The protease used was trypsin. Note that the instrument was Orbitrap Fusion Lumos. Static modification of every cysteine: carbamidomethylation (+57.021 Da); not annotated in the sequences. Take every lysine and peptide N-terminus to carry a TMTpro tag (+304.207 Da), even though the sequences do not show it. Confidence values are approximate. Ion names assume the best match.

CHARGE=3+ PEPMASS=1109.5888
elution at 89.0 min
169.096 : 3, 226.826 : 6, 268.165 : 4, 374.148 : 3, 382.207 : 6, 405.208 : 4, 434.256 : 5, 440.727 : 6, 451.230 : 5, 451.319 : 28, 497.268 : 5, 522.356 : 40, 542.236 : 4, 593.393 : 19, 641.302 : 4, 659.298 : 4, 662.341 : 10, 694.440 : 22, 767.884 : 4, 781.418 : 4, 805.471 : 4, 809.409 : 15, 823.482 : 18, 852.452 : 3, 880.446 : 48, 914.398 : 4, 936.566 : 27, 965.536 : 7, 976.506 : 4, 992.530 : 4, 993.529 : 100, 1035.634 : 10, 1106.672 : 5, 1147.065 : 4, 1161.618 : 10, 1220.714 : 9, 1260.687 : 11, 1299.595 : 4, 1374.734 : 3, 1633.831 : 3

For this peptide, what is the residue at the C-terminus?
Residue: lysine (K).

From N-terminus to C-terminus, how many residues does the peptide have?
Residue count: 26.

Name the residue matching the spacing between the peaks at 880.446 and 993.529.
gap=113.083; residue=leucine or isoleucine (L/I); residue mass=113.084

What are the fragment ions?
ion	m/z
internal-PA	169.096
internal-PAV	268.165
internal-VNC	374.148
internal-PAVN	382.207
b1	434.256
y1	451.319
y2	522.356
internal-PAVNC	542.236
y3	593.393
internal-PAVNCV	641.302
b3	662.341
y4	694.440
a4	781.418
y5-H2O	805.471
b4	809.409
y5	823.482
a5	852.452
b5	880.446
y6	936.566
a6	965.536
b6-NH3	976.506
b6	993.529
y7	1035.634
y8	1106.672
b8	1161.618
y9	1220.714
b9	1260.687
b10	1374.734
b12	1633.831

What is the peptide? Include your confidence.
{"ENNFALPAVNCVGTDSINAVLETAAK": "99%"}

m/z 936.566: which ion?
The signal at m/z 936.566 corresponds to y6, namely the last 6 residues (LETAAK), charge 1+.

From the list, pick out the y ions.
y1, y2, y3, y4, y5, y6, y7, y8 and y9.